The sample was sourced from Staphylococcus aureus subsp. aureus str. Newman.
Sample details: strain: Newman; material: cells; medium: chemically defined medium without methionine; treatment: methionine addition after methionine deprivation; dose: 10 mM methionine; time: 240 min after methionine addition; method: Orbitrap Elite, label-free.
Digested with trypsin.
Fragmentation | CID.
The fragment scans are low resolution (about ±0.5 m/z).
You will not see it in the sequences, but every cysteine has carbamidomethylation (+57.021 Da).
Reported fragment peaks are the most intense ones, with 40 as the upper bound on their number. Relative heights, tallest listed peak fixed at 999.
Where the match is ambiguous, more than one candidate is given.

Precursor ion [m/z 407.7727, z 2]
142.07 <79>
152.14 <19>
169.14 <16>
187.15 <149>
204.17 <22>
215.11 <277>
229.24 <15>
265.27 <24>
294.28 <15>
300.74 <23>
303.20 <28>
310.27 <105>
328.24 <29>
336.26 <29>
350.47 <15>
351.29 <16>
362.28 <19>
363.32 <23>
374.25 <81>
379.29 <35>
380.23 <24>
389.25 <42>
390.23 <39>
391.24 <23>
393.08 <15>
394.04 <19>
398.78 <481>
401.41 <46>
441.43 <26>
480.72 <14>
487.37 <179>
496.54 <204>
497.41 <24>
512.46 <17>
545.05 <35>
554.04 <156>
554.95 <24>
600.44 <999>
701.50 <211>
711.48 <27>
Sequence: ITILAVGK [99%]
Formula: C38H71N9O10
Theoretical neutral mass: 813.5324 Da
Explained intensity: 72%
Protein: Ribosomal RNA large subunit methyltransferase H (rlmH, A6QD63)
Taxon: Staphylococcus aureus
Observed mass: 813.531 Da
Order not shown by the fragments: G7-K8
Peak identities:
142.07 <79> none
152.14 <19> none
169.14 <16> none
187.15 <149> a2 or y2-17
204.17 <22> y2
215.11 <277> b2
229.24 <15> none
265.27 <24> none
294.28 <15> none
300.74 <23> y6^2
303.20 <28> y3
310.27 <105> b3-18
328.24 <29> b3
336.26 <29> none
350.47 <15> none
351.29 <16> none
362.28 <19> none
363.32 <23> none
374.25 <81> y4
379.29 <35> none
380.23 <24> none
389.25 <42> none
390.23 <39> none
391.24 <23> none
393.08 <15> none
394.04 <19> none
398.78 <481> parent-18^2
401.41 <46> none
441.43 <26> b4
480.72 <14> none
487.37 <179> y5
496.54 <204> none
497.41 <24> none
512.46 <17> none
545.05 <35> none
554.04 <156> none
554.95 <24> none
600.44 <999> y6
701.50 <211> y7
711.48 <27> none